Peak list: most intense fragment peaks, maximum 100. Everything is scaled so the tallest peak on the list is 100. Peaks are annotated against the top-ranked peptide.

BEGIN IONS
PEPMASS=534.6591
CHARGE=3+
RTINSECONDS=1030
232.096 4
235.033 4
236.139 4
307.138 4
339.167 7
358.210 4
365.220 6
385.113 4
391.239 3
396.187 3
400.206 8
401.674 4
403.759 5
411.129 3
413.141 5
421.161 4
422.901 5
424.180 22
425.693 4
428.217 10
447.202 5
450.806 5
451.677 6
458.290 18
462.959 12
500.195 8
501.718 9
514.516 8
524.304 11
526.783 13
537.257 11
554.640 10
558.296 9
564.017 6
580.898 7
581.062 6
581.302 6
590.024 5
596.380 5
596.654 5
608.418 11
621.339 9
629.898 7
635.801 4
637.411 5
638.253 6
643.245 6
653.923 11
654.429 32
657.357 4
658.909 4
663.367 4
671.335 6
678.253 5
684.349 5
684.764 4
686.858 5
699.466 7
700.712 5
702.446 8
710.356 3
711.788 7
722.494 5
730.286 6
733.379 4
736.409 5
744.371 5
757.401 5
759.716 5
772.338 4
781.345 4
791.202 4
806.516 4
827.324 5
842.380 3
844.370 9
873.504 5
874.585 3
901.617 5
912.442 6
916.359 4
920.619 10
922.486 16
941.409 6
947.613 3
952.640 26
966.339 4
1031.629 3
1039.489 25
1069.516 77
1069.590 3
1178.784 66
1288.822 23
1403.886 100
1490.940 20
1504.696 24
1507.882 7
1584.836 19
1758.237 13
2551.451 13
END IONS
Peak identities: 458.290 (y4+); 699.466 (y6+ +KL); 952.640 (y8+ +PR); 1178.784 (y10+ +LL); 653.923 (y11++ +Q); 1403.886 (y12+ +P); 702.446 (y12++); 1490.940 (y13+ +S); 424.180 (b4+); 537.257 (b5+ +L); 580.898 (y10-H2O++); 1288.822 (y11-H2O+); 663.367 (b12-NH3++); 396.187 (a4+)
Candidate sequences:
1. [Gln->pyro-Glu]-QSPQLLPRKLPTLK [99%]
Modified residues: cyclisation to pyroglutamate on the N-terminus
Formula: C74H128N20O19
Precursor mass error: -6.9 ppm
Bond coverage: 8 of 13
Protein: Metaxin (Mtx3, A0ABK0LPS2)
Position in protein: 282-295
Measured neutral mass: 1600.955 Da

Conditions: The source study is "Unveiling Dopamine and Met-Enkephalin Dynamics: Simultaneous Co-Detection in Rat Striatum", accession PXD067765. Sampled organism(s): Rattus norvegicus. The sample: material: striatal slice releasate; extract: C18 microbead capture. The experiment did not involve protease digestion of the sample. The instrument used was timsTOF Pro 2.